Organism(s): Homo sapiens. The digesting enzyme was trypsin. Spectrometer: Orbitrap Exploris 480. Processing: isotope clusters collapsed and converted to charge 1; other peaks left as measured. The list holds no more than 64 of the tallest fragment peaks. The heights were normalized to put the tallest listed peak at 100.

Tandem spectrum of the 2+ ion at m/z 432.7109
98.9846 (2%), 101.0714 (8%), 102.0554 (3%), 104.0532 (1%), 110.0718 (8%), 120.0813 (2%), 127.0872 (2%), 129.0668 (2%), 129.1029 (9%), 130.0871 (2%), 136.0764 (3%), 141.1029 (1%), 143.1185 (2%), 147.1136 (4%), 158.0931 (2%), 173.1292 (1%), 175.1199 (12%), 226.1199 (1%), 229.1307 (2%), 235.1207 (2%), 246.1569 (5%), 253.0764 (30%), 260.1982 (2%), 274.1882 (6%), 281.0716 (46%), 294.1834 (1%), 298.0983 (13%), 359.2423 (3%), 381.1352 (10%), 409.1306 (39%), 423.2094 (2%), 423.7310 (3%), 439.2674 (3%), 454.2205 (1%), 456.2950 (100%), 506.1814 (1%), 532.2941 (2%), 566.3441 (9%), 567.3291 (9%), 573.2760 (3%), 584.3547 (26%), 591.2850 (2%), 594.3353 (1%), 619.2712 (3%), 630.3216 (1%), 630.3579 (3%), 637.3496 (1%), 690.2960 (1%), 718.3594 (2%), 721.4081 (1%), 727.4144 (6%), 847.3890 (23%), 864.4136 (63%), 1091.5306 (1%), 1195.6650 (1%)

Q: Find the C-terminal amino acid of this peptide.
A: Arginine, written R.

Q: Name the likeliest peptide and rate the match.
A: C(pyrocam)HQPLAR
Match confidence: 90%

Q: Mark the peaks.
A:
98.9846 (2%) [?], 101.0714 (8%) [immonium Q], 102.0554 (3%) [?], 104.0532 (1%) [?], 110.0718 (8%) [immonium H], 120.0813 (2%) [?], 127.0872 (2%) [?], 129.0668 (2%) [?], 129.1029 (9%) [?], 130.0871 (2%) [?], 136.0764 (3%) [?], 141.1029 (1%) [?], 143.1185 (2%) [?], 147.1136 (4%) [?], 158.0931 (2%) [y_1-NH3], 173.1292 (1%) [?], 175.1199 (12%) [y_1], 226.1199 (1%) [int QP], 229.1307 (2%) [y_2-NH3], 235.1207 (2%) [?], 246.1569 (5%) [y_2], 253.0764 (30%) [a_2], 260.1982 (2%) [?], 274.1882 (6%) [?], 281.0716 (46%) [b_2], 294.1834 (1%) [?], 298.0983 (13%) [?], 359.2423 (3%) [y_3], 381.1352 (10%) [a_3], 409.1306 (39%) [b_3], 423.2094 (2%) [?], 423.7310 (3%) [?], 439.2674 (3%) [y_4-NH3], 454.2205 (1%) [?], 456.2950 (100%) [y_4], 506.1814 (1%) [b_4], 532.2941 (2%) [?], 566.3441 (9%) [?], 567.3291 (9%) [y_5-NH3], 573.2760 (3%) [?], 584.3547 (26%) [y_5], 591.2850 (2%) [?], 594.3353 (1%) [?], 619.2712 (3%) [b_5], 630.3216 (1%) [?], 630.3579 (3%) [?], 637.3496 (1%) [?], 690.2960 (1%) [?], 718.3594 (2%) [?], 721.4081 (1%) [y_6], 727.4144 (6%) [?], 847.3890 (23%) [?], 864.4136 (63%) [precursor], 1091.5306 (1%) [?], 1195.6650 (1%) [?]

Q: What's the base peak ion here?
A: mz=456.2950; ion=y_4; description=the last 4 residues (PLAR), charge 1+

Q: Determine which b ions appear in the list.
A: b2, b3, b4 and b5.

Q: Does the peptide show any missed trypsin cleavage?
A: Missed sites: 0.

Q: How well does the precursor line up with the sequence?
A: m/z (calc) = 432.7109; error = 0.0 ppm.